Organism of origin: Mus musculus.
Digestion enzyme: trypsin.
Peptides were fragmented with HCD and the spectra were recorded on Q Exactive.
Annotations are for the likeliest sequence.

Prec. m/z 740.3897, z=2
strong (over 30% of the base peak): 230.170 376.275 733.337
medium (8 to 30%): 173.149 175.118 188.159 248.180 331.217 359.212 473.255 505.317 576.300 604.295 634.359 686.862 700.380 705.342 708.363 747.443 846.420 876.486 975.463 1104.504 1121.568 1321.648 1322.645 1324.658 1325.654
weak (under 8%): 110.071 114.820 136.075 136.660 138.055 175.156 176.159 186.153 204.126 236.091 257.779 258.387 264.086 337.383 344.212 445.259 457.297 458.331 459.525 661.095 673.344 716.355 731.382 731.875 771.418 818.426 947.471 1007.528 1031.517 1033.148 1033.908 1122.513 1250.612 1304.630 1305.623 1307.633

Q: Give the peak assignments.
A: 376.275 (y1), 505.317 (y2), 634.359 (y3), 747.443 (y4), 876.486 (y5), 1007.528 (y6), 1121.568 (y7), 359.212 (b1), 473.255 (b2), 604.295 (b3), 733.337 (b4), 846.420 (b5), 975.463 (b6), 1104.504 (b7), 331.217 (a1), 445.259 (a2), 576.300 (a3), 705.342 (a4), 818.426 (a5), 947.471 (a6), 731.382 (parent-H2O++), 731.875 (parent-NH3++), 230.170 (cleaved tag)

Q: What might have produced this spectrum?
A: (tmt)-ENMELEEK(tmt) (confidence 99%)

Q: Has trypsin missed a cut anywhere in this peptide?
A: No missed sites.

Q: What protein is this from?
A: SWI/SNF-related matrix-associated actin-dependent regulator of chromatin subfamily A member 5 (Smarca5, Q91ZW3), residues 1010 to 1017.

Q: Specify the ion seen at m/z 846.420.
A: The peak at m/z 846.420 belongs to b5, i.e. the first 5 residues (ENMEL), charge 1+.

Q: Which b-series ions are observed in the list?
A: b1, b2, b3, b4, b5, b6 and b7.